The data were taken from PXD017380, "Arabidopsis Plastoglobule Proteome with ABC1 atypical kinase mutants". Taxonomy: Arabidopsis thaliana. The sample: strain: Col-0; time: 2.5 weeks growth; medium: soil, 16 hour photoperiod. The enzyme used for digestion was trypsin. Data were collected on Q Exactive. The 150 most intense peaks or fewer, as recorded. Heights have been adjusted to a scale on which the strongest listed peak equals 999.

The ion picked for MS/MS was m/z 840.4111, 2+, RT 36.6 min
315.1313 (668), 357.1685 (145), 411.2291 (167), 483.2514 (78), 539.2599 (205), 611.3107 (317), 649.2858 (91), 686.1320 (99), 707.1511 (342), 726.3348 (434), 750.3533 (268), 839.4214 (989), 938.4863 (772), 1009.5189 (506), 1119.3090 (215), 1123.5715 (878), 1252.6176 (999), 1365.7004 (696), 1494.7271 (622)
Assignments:
411.2291 → y3
611.3107 → y5
726.3348 → y6
938.4863 → y8
1009.5189 → y9
1123.5715 → y10
1252.6176 → y11
1365.7004 → y12
1494.7271 → y13
315.1313 → b3
539.2599 → b5-H2O
Candidates: {"GQELENAVLDAEYTK": 0.99}
Modified residues: none
Chemical formula: C72H114N18O28
Calculated mass: 1678.8050 Da
Precursor mass error: +1.6 ppm
Cleavages seen: 9 of 14
Stretches of unproven order: G1-Q2, V8-L9, A11-E12, Y13-K15